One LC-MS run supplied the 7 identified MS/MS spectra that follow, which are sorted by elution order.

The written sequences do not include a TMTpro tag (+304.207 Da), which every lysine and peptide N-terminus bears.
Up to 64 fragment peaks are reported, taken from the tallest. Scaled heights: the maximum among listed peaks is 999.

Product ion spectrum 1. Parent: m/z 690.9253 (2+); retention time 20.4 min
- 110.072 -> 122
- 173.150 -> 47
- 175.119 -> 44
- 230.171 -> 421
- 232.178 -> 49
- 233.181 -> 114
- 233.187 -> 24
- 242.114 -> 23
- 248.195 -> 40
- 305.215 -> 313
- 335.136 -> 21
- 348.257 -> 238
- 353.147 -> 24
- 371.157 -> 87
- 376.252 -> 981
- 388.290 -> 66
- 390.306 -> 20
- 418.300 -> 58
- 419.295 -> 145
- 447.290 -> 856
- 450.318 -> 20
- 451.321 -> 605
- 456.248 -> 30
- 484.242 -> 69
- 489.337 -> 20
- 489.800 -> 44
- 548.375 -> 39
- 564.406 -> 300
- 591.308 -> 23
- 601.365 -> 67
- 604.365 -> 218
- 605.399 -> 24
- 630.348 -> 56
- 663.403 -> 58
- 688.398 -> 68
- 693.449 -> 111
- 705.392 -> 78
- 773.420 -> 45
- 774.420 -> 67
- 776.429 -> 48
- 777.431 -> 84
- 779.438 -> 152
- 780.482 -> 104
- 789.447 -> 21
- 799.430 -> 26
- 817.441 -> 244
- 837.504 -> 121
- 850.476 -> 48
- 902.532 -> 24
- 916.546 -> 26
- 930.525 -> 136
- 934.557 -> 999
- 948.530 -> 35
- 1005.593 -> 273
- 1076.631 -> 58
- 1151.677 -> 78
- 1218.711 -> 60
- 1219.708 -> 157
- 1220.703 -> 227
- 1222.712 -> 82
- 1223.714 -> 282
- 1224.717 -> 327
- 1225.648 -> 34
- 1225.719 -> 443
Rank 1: AAPGSELK 99%
Chemical formula: C49[13C]14H107N11[15N]4O18
Protein's organism: Mus musculus
Peak identities: int. PGS at 242.114 | cleaved tag at 305.215 | a1 at 348.257 | int. PGSE at 371.157 | b1 at 376.252 | a2 at 419.295 | b2 at 447.290 | y1 at 451.321 | int. PGSEL at 484.242 | y2 at 564.406 | b4 at 601.365 | b5 at 688.398 | y3 at 693.449 | y4 at 780.482 | a6 at 789.447 | b6-H2O at 799.430 | b6 at 817.441 | y5 at 837.504 | a7 at 902.532 | y6-H2O at 916.546 | b7 at 930.525 | y6 at 934.557 | y7 at 1005.593

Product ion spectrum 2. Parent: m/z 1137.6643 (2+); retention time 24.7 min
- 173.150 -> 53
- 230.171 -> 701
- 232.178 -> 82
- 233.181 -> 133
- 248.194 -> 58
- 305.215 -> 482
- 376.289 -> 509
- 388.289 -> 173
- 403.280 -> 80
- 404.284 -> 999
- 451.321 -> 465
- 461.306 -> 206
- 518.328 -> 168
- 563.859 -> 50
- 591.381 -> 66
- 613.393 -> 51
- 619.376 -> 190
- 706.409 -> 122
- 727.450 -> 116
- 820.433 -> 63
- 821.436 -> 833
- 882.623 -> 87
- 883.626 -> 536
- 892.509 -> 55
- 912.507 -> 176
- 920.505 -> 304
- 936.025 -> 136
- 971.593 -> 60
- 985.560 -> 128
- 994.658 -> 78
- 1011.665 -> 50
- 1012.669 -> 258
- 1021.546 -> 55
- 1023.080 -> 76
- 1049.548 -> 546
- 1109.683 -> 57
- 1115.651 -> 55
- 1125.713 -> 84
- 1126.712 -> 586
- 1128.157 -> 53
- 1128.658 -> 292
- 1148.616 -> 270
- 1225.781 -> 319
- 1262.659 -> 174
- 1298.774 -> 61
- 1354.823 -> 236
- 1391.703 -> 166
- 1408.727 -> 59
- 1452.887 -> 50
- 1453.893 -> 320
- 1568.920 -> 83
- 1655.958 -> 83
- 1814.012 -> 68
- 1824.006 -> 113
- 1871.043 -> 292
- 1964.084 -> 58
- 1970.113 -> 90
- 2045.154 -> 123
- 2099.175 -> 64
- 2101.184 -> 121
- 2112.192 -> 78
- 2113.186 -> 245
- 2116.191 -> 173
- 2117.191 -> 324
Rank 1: VGGTSDVEVNEKK 99%
Chemical formula: C80[13C]21H171N19[15N]6O32
Protein's organism: Mus musculus
Peak identities: cleaved tag at 305.215 | a1 at 376.289 | b1 at 404.284 | y1 at 451.321 | b2 at 461.306 | b3 at 518.328 | a4 at 591.381 | b4 at 619.376 | b5 at 706.409 | y7(2+) at 727.450 | b6 at 821.436 | y2 at 883.626 | a7 at 892.509 | b12(2+) at 912.507 | b7 at 920.505 | y12(2+) at 936.025 | y3-H2O at 994.658 | y3 at 1012.669 | a8 at 1021.546 | b8 at 1049.548 | y4-NH3 at 1109.683 | y4 at 1126.712 | precursor-H2O(2+) at 1128.658 | b9 at 1148.616 | y5 at 1225.781 | b10 at 1262.659 | y6 at 1354.823 | b11 at 1391.703 | y7 at 1453.893 | y8 at 1568.920 | y9 at 1655.958 | y11 at 1814.012 | b12 at 1824.006 | y12 at 1871.043

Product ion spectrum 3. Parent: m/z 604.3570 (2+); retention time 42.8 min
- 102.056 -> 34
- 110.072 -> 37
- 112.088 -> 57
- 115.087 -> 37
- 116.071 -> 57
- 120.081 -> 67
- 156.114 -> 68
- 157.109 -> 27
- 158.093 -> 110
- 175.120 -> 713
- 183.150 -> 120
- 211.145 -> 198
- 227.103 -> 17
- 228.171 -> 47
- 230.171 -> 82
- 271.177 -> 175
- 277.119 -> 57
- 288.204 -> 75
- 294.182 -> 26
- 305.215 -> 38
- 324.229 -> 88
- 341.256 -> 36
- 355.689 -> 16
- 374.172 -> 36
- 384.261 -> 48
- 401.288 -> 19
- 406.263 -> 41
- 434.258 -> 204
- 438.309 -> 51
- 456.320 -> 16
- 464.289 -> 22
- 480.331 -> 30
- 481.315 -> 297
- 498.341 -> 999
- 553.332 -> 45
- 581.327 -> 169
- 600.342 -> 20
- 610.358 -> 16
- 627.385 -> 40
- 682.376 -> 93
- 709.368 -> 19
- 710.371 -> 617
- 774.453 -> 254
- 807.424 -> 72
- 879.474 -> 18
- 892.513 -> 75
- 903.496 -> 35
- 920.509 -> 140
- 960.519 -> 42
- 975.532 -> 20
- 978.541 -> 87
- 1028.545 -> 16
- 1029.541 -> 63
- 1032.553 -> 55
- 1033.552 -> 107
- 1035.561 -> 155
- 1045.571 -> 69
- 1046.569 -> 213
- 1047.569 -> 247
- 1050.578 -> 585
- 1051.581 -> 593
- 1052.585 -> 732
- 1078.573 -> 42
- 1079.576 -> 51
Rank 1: EFEPLLR 99%
Chemical formula: C50[13C]7H91N11[15N]2O15
Peak identities: E immonium at 102.056 | R-NH3 immonium at 112.088 | F immonium at 120.081 | y1-H2O at 157.109 | y1-NH3 at 158.093 | y1 at 175.120 | int. PL-CO at 183.150 | int. PL at 211.145 | int. EP at 227.103 | y2-NH3 at 271.177 | int. FE at 277.119 | y2 at 288.204 | cleaved tag at 305.215 | int. PLL at 324.229 | int. FEP at 374.172 | y3-NH3 at 384.261 | y3 at 401.288 | a1 at 406.263 | b1 at 434.258 | y4-H2O at 480.331 | y4-NH3 at 481.315 | y4 at 498.341 | a2 at 553.332 | b2 at 581.327 | y5-NH3 at 610.358 | y5 at 627.385 | a3 at 682.376 | b3 at 710.371 | y6 at 774.453 | b4 at 807.424 | a5 at 892.513 | b5 at 920.509

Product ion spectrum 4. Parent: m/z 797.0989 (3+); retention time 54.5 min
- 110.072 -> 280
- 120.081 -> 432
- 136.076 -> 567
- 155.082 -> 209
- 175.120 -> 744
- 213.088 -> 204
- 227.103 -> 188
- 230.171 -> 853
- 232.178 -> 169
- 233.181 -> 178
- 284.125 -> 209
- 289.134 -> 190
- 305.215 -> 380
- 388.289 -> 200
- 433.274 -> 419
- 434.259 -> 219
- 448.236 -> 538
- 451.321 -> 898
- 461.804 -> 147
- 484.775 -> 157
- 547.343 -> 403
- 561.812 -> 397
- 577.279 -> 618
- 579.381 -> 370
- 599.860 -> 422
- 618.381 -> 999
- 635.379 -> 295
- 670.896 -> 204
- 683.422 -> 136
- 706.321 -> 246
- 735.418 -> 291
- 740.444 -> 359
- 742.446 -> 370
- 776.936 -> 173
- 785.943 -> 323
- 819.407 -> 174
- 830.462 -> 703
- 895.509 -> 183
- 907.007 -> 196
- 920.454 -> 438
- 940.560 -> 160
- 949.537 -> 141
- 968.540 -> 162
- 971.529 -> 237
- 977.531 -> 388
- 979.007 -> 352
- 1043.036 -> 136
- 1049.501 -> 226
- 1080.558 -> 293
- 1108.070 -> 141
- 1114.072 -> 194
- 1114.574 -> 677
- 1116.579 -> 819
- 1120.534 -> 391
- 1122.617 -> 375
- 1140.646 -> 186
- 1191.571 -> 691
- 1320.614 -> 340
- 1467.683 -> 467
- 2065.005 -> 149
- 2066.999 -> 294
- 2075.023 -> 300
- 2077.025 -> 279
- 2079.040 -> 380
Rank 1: QGKFEAAETLEEAAMR 99%
Chemical formula: C91[13C]14H171N23[15N]4O33S
Protein's organism: Mus musculus
Peak identities: F immonium at 120.081 | y1 at 175.120 | y2-NH3 at 289.134 | cleaved tag at 305.215 | b1 at 433.274 | y4 at 448.236 | b3(2+) at 461.804 | y5 at 577.279 | b5(2+) at 599.860 | b6(2+) at 635.379 | b7(2+) at 670.896 | y6 at 706.321 | b8(2+) at 735.418 | b9-H2O(2+) at 776.936 | b9(2+) at 785.943 | y7 at 819.407 | b11(2+) at 907.007 | y8 at 920.454 | b12(2+) at 971.529 | y15(2+) at 979.007 | y9 at 1049.501 | y10 at 1120.534 | y11 at 1191.571 | y12 at 1320.614 | y13 at 1467.683

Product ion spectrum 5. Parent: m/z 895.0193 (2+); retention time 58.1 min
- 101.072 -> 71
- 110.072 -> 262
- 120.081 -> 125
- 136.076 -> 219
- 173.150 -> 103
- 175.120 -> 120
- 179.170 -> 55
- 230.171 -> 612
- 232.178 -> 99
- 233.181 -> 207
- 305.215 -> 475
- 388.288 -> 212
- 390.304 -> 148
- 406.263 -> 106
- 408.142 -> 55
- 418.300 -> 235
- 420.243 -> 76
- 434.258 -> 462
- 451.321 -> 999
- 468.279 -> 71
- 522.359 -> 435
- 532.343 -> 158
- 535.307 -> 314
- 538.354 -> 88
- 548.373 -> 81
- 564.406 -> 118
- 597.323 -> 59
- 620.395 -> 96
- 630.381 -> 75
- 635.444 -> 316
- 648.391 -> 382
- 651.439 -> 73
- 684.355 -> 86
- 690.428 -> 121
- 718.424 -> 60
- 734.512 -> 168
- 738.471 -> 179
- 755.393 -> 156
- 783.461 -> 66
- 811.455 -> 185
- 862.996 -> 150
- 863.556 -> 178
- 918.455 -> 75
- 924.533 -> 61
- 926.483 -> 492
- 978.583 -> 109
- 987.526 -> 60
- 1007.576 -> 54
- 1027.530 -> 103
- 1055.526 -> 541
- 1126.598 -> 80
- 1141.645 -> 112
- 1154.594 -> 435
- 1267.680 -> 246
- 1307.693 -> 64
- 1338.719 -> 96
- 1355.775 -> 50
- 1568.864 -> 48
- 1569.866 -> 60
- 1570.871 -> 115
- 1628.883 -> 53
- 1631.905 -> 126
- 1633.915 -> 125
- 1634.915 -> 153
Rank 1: ETLYDEVLAK 99%
Chemical formula: C69[13C]14H135N13[15N]4O25
Protein's organism: Mus musculus
Peak identities: Y immonium at 136.076 | cleaved tag at 305.215 | a1 at 406.263 | int. YDE at 408.142 | b1 at 434.258 | y1 at 451.321 | y2 at 522.359 | b2 at 535.307 | a3 at 620.395 | b3-H2O at 630.381 | y3 at 635.444 | b3 at 648.391 | y4 at 734.512 | a4 at 783.461 | b4 at 811.455 | y5 at 863.556 | b5 at 926.483 | y6 at 978.583 | a6 at 1027.530 | b6 at 1055.526 | a7 at 1126.598 | y7 at 1141.645 | b7 at 1154.594 | b8 at 1267.680 | b9 at 1338.719 | y9 at 1355.775

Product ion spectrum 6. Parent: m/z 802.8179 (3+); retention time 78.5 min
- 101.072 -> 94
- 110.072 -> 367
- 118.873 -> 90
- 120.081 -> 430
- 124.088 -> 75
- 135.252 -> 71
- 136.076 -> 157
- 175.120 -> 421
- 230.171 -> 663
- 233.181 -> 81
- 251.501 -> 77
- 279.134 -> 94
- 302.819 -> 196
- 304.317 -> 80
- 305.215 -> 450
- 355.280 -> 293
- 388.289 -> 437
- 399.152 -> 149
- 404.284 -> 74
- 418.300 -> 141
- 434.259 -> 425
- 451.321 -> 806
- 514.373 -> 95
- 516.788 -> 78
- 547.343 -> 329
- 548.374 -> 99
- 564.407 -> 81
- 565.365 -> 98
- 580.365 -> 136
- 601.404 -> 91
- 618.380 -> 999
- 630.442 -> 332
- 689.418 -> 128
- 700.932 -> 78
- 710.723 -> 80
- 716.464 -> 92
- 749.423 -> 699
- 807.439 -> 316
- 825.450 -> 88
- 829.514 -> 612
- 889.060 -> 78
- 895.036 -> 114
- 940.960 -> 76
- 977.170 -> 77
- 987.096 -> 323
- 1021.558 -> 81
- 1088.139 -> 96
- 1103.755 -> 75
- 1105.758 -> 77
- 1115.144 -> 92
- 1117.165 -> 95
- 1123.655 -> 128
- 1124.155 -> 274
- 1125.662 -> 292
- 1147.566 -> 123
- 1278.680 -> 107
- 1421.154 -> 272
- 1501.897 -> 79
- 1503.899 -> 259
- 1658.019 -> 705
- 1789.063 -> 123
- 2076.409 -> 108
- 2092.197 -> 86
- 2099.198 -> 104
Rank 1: ELAMPGEDLKLSLILR 99%
Chemical formula: C96[13C]14H190N22[15N]4O30S
Protein's organism: Mus musculus
Peak identities: y1 at 175.120 | cleaved tag at 305.215 | int. PGED at 399.152 | b1 at 434.259 | y4 at 514.373 | b2 at 547.343 | y5 at 601.404 | b3 at 618.380 | y8(2+) at 630.442 | b4 at 749.423 | y12(2+) at 829.514 | y13(2+) at 895.036 | y15(2+) at 987.096 | b8 at 1147.566 | y12 at 1658.019 | y13 at 1789.063

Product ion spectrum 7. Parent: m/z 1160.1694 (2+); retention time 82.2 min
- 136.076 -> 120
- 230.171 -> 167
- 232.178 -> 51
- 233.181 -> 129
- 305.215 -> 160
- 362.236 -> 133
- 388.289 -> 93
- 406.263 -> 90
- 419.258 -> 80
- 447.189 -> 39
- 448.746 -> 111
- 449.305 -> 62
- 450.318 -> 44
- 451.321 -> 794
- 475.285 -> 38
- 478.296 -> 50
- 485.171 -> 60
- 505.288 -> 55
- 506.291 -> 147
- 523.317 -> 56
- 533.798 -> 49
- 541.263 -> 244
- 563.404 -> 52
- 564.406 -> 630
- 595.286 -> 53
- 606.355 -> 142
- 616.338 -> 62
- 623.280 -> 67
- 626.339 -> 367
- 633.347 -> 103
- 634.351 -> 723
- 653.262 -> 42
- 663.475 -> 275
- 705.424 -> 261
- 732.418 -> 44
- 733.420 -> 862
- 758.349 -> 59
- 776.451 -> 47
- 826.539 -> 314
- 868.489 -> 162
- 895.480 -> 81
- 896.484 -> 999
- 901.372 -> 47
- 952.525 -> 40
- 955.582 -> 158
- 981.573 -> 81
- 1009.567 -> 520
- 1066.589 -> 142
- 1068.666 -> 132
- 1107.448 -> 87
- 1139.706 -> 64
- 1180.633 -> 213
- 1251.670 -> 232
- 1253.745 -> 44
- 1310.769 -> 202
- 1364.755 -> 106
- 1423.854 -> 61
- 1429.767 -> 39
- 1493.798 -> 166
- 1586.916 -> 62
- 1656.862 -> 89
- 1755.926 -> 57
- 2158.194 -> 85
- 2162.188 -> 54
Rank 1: GGSQVYIGNALEYVLK 99%
Chemical formula: C94[13C]14H173N21[15N]4O30
Protein's organism: Mus musculus
Peak identities: Y immonium at 136.076 | cleaved tag at 305.215 | b1 at 362.236 | b2 at 419.258 | y1 at 451.321 | a3 at 478.296 | b3 at 506.291 | y2 at 564.406 | a4 at 606.355 | b4-H2O at 616.338 | b4 at 634.351 | y3 at 663.475 | a5 at 705.424 | b5 at 733.420 | y4 at 826.539 | a6 at 868.489 | b6 at 896.484 | y5 at 955.582 | a7 at 981.573 | b7 at 1009.567 | b8 at 1066.589 | y6 at 1068.666 | y7 at 1139.706 | b9 at 1180.633 | b10 at 1251.670 | y8 at 1253.745 | y9 at 1310.769 | b11 at 1364.755 | y10 at 1423.854 | b12 at 1493.798 | y11 at 1586.916 | b13 at 1656.862 | b14 at 1755.926

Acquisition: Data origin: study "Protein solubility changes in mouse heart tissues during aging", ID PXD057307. The specimen is from Mus musculus. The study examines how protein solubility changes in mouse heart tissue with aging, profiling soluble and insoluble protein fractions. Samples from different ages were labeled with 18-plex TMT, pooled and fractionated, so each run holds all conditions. Sample details: material: heart tissue; fraction: 31. Cleaved with trypsin. Instrument used: Q Exactive HF. Fragmentation used: HCD.